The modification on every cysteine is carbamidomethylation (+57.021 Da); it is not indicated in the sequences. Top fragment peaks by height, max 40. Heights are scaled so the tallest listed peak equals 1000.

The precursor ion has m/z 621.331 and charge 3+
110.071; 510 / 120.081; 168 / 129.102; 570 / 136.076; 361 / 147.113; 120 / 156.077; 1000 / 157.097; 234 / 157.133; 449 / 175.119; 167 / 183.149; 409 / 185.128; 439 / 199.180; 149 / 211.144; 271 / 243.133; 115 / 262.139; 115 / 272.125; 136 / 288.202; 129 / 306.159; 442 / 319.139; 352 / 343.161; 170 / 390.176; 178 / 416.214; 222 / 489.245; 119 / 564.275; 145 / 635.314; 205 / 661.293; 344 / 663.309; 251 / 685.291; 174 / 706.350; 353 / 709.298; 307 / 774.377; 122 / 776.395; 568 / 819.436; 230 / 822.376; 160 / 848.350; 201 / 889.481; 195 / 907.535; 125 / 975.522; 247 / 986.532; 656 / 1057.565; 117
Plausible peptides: {"GVLPLSHEAALLGDVAYH": 0.90}
Modifications: none; Molecular formula: C85H132N22O25; Explained intensity: 42%; Bonds covered: 8 of 17; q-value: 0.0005; Observed mass: 1860.971 Da; Peptide ends: one end was not made by the enzyme; Order not shown by the fragments: G1-V2, L3-A10, G13-D14
Assignments:
ion	m/z
y1	156.077
y2	319.139
y3	390.176
y4	489.245
y6	661.293
y7	774.377
b2	157.097
b10	975.522
a2	129.102
int(EAA)	272.125
int(GDVA)	343.161
int(PLSHE)	564.275
int(PLSHEA)	635.314
imm. H	110.071
imm. Y	136.076

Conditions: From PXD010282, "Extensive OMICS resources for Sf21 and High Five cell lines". The study's record names Spodoptera frugiperda and Trichoplusia ni. Sample details: strain: Sf21; material: cells; extract: tryptic peptides, high pH reversed-phase prefractionated; method: MaxQuant Andromeda peak list, HCD FTMS. Digested with trypsin. Note that fragments of known charge are reported as if singly charged.